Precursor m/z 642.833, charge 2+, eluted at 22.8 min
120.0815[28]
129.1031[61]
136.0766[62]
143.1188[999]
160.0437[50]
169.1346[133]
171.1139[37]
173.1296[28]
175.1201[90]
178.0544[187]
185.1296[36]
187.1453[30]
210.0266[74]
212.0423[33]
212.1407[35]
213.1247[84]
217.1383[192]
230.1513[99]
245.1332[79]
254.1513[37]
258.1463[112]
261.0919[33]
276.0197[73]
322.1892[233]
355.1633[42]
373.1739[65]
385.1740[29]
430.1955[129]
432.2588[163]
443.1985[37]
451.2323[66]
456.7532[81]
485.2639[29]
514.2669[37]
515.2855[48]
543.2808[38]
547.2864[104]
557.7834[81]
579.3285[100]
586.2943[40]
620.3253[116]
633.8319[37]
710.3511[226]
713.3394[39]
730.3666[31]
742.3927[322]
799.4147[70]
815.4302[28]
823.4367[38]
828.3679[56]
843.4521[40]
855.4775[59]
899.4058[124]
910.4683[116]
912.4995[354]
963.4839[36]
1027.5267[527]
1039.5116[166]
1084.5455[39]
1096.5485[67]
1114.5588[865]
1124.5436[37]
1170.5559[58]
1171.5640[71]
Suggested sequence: (cam)-ISDGIYKEFR
Confidence: fair
Could also be: none found
Precursor neutral mass: 1283.651 Da
Assignments:
* 175.1201 = y1 +R
* 322.1892 = y2 +F
* 451.2323 = y3 +E
* 579.3285 = y4 +K
* 742.3927 = y5 +Y
* 855.4775 = y6 +I
* 912.4995 = y7 +G
* 456.7532 = y7++
* 1027.5267 = y8 +D
* 514.2669 = y8++
* 1114.5588 = y9 +S
* 557.7834 = y9++
* 171.1139 = b1 +(cam)-I
* 258.1463 = b2 +S
* 373.1739 = b3 +D
* 430.1955 = b4 +G
* 543.2808 = b5 +I
* 963.4839 = b8 +YKE
* 1096.5485 = y9-H2O
* 355.1633 = b3-H2O
* 143.1188 = a1
* 230.1513 = a2
* 515.2855 = a5
* 633.8319 = precursor-H2O++
* 120.0815 = imm F
* 136.0766 = imm Y

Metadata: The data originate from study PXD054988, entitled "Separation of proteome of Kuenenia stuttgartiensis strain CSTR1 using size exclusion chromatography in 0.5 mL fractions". Sampled organism(s): Candidatus Kuenenia stuttgartensis. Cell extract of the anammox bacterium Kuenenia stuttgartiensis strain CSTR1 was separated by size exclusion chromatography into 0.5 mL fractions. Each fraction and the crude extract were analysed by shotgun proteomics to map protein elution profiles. Sample details: run type: fraction series; strain: CSTR1; material: cell extract; extract: size exclusion fraction F3 (0.5 mL); fraction: F3. The peptides come from proteins digested with trypsin. MS instrument: Orbitrap Fusion | fragmentation: HCD.